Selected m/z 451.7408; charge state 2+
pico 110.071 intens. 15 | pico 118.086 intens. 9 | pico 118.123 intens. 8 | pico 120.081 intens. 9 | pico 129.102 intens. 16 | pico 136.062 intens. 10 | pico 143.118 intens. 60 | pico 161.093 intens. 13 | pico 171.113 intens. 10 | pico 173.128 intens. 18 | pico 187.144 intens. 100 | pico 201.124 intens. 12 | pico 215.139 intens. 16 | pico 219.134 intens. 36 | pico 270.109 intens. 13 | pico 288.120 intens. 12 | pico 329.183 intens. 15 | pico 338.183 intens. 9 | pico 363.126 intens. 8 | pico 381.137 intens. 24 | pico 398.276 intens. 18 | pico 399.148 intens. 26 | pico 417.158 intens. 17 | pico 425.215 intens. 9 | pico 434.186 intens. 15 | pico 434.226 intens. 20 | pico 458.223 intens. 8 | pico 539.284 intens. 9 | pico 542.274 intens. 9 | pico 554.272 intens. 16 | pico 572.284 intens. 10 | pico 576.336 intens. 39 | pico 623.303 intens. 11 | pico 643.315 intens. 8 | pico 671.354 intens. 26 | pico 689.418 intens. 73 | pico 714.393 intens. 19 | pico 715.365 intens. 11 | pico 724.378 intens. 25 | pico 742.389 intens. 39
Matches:
#1 SLHSFVAAA (99%)
Mods: none; Chemical formula: C41H63N11O12; Error: +1.4 ppm; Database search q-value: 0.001; Taxon: Homo sapiens; Measured neutral mass: 901.467 Da; Stretches of unproven order: S1-L2
Ions assigned:
pico 110.071 intens. 15 imm. H | pico 118.086 intens. 9 unknown | pico 118.123 intens. 8 unknown | pico 120.081 intens. 9 imm. F | pico 129.102 intens. 16 unknown | pico 136.062 intens. 10 unknown | pico 143.118 intens. 60 unknown | pico 161.093 intens. 13 y2 | pico 171.113 intens. 10 unknown | pico 173.128 intens. 18 a2 | pico 187.144 intens. 100 unknown | pico 201.124 intens. 12 b2 | pico 215.139 intens. 16 unknown | pico 219.134 intens. 36 unknown | pico 270.109 intens. 13 unknown | pico 288.120 intens. 12 unknown | pico 329.183 intens. 15 unknown | pico 338.183 intens. 9 b3 | pico 363.126 intens. 8 unknown | pico 381.137 intens. 24 unknown | pico 398.276 intens. 18 unknown | pico 399.148 intens. 26 unknown | pico 417.158 intens. 17 unknown | pico 425.215 intens. 9 b4 | pico 434.186 intens. 15 unknown | pico 434.226 intens. 20 unknown | pico 458.223 intens. 8 unknown | pico 539.284 intens. 9 unknown | pico 542.274 intens. 9 unknown | pico 554.272 intens. 16 b5-H2O | pico 572.284 intens. 10 b5 | pico 576.336 intens. 39 unknown | pico 623.303 intens. 11 unknown | pico 643.315 intens. 8 unknown | pico 671.354 intens. 26 b6 | pico 689.418 intens. 73 unknown | pico 714.393 intens. 19 a7 | pico 715.365 intens. 11 unknown | pico 724.378 intens. 25 b7-H2O | pico 742.389 intens. 39 b7

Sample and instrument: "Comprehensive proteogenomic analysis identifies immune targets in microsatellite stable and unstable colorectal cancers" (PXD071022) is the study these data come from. Organism: Homo sapiens. Experimental condition: material: primary tumor tissue (rectum); clinical group: rectum adenocarcinoma; extract: HLA class I peptides (W6/32 immunoprecipitation). No enzymatic digestion preceded the measurement of these peptides. Spectra were acquired on Orbitrap Ascend.